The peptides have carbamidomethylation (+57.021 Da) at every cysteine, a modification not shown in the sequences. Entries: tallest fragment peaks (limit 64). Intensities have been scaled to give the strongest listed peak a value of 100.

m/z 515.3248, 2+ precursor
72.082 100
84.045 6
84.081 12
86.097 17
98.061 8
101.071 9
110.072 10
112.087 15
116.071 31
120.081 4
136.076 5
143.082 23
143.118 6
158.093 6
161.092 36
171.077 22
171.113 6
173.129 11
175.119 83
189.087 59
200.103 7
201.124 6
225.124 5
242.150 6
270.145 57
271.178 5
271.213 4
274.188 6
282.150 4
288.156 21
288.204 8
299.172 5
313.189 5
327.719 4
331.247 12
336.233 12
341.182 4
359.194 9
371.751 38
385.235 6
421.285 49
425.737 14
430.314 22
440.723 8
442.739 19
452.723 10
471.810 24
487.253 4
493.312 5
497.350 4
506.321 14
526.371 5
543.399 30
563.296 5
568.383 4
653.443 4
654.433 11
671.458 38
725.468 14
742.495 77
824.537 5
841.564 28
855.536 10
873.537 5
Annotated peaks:
mz,ion
175.119,y1 +R
331.247,y2 +K[Dimethyl]
430.314,y3 +V
543.399,y4 +L
671.458,y5 +Q
336.233,y5 2+
742.495,y6 +A
371.751,y6 2+
841.564,y7 +V
421.285,y7 2+
471.810,y8 2+ +T
189.087,b2 +ST
288.156,b3 +V
359.194,b4 +A
487.253,b5 +Q
855.536,b8 +LVK[Dimethyl]
158.093,y1-NH3
526.371,y4-NH3
654.433,y5-NH3
327.719,y5-NH3 2+
725.468,y6-NH3
824.537,y7-NH3
171.077,b2-H2O
270.145,b3-H2O
341.182,b4-H2O
161.092,a2
506.321,precursor-H2O 2+
143.118,int VA-CO
171.113,int VA
173.129,int TV-CO
200.103,int AQ
201.124,int TV
242.150,int QL
299.172,int VAQ
313.189,int AQL
72.082,Imm-V
84.045,Imm-Q-NH3
86.097,Imm-L/I
101.071,Imm-Q
112.087,Imm-R-NH3
Matches:
* STVAQLVK[Dimethyl]R	highly likely, 90%
Elemental formula: C45H84N14O13 | Monoisotopic mass: 1028.6342 Da | Precursor mass error: +0.8 ppm | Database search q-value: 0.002 | Source protein: ATP synthase F(1) complex subunit alpha, mitochondrial (Atp5f1a, Q03265) | Residues: 254-262 | Protein's organism: Mus musculus | Order not shown by the fragments: none

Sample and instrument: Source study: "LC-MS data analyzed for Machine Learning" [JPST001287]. Organism of origin: Mus musculus. Sample conditions: strain: C57BL/6; material: liver; health: healthy adult male; extract: tryptic and Lys-C peptides; mix: light and heavy dimethyl-labelled liver digest 1:1. The peptides result from digestion with trypsin. Instrument = Q Exactive.